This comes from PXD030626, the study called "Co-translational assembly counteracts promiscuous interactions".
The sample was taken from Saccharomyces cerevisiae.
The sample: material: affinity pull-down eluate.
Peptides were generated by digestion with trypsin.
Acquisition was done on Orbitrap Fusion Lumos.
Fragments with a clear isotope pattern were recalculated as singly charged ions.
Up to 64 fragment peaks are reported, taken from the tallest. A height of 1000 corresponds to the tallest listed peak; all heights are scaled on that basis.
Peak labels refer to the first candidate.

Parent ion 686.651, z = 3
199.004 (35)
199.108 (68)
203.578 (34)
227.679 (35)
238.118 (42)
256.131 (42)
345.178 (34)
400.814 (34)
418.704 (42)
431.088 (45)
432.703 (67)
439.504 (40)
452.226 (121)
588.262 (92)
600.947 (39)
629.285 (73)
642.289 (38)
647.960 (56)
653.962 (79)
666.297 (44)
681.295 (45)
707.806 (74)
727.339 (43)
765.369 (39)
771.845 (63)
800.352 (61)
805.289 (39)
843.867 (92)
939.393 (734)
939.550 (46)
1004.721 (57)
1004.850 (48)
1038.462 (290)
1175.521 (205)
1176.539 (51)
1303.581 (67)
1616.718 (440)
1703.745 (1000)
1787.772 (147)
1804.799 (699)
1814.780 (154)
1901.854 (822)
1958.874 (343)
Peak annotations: 199.108 = internal-PT | 238.118 = internal-GPT-H2O | 256.131 = internal-GPT | 452.226 = y3 | 588.262 = y10++ | 681.295 = y5 | 707.806 = y12-NH3++ | 771.845 = y13-NH3++ | 800.352 = y14-NH3++ | 843.867 = y15-NH3++ | 939.393 = y8 | 1038.462 = y9 | 1175.521 = y10 | 1303.581 = y11 | 1616.718 = y14 | 1703.745 = y15 | 1787.772 = y16-NH3 | 1804.799 = y16 | 1901.854 = y17 | 1958.874 = y18
Possible sequences:
1. VGPTSGQQQHVSGNNDYNR (confidence 99%)
Mods: none
Calculated mass: 2056.9311 Da
Explained intensity: 82%
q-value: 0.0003
Source protein: Protein NAM8 (NAM8, Q00539)
Precursor neutral mass: 2056.931 Da